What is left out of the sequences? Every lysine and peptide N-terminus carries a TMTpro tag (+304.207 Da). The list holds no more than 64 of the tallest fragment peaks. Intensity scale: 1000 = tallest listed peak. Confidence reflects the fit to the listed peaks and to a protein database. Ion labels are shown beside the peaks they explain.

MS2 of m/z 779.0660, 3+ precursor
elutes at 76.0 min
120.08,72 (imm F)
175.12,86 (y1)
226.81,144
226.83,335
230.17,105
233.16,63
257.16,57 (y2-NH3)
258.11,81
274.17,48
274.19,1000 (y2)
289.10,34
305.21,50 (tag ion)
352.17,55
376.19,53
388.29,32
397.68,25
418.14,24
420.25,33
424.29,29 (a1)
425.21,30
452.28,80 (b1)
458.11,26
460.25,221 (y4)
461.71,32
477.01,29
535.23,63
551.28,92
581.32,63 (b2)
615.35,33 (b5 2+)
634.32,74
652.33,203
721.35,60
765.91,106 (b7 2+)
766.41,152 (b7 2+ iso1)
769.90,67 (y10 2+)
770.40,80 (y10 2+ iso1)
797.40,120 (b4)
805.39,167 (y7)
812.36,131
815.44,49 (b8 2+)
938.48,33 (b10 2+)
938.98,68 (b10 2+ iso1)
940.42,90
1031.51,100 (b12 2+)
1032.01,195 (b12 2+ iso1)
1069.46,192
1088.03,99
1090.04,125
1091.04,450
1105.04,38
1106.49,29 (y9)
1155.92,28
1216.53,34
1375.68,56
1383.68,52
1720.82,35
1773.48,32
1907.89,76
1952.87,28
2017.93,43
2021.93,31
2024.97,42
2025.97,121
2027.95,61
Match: FETDKWDVMDADVR
How sure: high
Other contenders: none
Formula: C91[13C]14H161N21[15N]4O32S | Monoisotopic mass: 2334.1811 Da | Explained intensity: 46% | Cleavages seen: 9 of 13 | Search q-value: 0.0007 | Order not fixed by the main ion series: T3-D4, W6-D7, M9-D10, A11-D12

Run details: Enzymatic digestion was performed using trypsin. For these measurements the instrument was Orbitrap Fusion Lumos.